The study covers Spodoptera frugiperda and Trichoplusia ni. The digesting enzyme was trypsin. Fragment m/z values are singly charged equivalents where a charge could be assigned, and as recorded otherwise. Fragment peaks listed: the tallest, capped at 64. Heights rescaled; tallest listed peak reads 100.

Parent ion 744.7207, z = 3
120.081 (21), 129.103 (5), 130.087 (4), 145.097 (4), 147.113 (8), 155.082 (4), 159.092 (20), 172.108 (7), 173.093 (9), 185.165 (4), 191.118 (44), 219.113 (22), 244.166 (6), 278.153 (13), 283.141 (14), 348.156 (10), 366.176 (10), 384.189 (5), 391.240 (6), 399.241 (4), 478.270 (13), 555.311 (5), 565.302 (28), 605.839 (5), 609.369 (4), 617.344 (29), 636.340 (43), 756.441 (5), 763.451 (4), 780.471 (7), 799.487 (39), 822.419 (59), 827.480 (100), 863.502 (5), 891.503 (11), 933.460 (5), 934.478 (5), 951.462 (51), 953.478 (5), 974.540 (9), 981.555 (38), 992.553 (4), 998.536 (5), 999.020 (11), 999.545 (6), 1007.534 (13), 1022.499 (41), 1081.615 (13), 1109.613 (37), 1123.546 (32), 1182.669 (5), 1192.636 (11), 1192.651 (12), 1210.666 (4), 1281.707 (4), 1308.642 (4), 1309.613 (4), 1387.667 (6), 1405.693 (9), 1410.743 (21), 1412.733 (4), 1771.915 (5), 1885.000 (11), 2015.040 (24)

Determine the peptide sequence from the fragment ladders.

At charge 3+, a precursor m/z of 744.7207 gives a neutral mass of 2231.140 Da.

In the y series, reading runs from the C-terminus and begins at water plus a proton (19.018):
y1 147.113: +128.095 = K
y2 278.153: +131.040 = M
y3 391.240: +113.087 = L/I
y4 478.270: +87.030 = S
y5 565.302: +87.032 = S
y6 636.340: +71.038 = A
y7 822.419: +186.079 = W
y8 951.462: +129.043 = E
y9 1022.499: +71.037 = A
y10 1123.546: +101.047 = T
y12 1308.642: +185.096 = a gap that may be A + N, or G + Q (this step gives no order)
y13 1405.693: +97.051 = P
y? 1771.915: +366.222 = residues not identified by this step
y? 1885.000: +113.085 = L/I
Spacing between the final y ion and MH+: 347.15 = residues not identified by this step

b series | from N-terminus | start H+ (1.007):
b2 219.113: +218.106 = a gap that may be A + F (this step gives no order)
b3 348.156: +129.043 = E
b5 617.344: +269.188 = a gap that may be L/I + R (this step gives no order)
b7 827.480: +210.136 = a gap that may be L/I + P (this step gives no order)
b9 981.555: +154.075 = a gap that may be G + P (this step gives no order)
b10 1109.613: +128.058 = Q
b11 1210.666: +101.053 = T
b12 1281.707: +71.041 = A
b13 1410.743: +129.036 = E

The complement of y 1771.915 lies 156.10 from b 617.344: R
The complement of y 1308.642 lies 57.04 from b 981.555: G

Result: <218.106>ELR<210.136>PGQTAEWASSLMK, incomplete where a mass is shown. I and L are not distinguished.

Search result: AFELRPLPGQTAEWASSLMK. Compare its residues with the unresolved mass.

218.106 = AF (calculated 218.106)
210.136 = PL (calculated 210.137)
Its calculated mass is 2231.141 Da, and the precursor gives 2231.140.

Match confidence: 99%
Explained peaks:
imm(F): 120.08
y(1)-H2O: 129.10
y(1)-NH3: 130.09
internal TA-CO: 145.10
y(1): 147.11
internal PG: 155.08
imm(W): 159.09
internal TA: 173.09
a(2): 191.12
b(2): 219.11
y(2): 278.15
internal PGQ: 283.14
b(3): 348.16
internal PGQT: 384.19
y(3): 391.24
y(4): 478.27
b(10)^2+: 555.31
y(5): 565.30
b(11)^2+: 605.84
b(5): 617.34
y(6): 636.34
a(7): 799.49
y(7): 822.42
b(7): 827.48
y(8)-H2O: 933.46
y(8): 951.46
b(9): 981.56
y(18)-NH3^2+: 999.02
y(18)^2+: 1007.53
y(9): 1022.50
a(10): 1081.62
b(10): 1109.61
y(10): 1123.55
a(11): 1182.67
b(11)-H2O: 1192.65
b(11): 1210.67
b(12): 1281.71
y(12): 1308.64
y(13)-H2O: 1387.67
y(13): 1405.69
b(13): 1410.74
y(16): 1771.92
y(17): 1885.00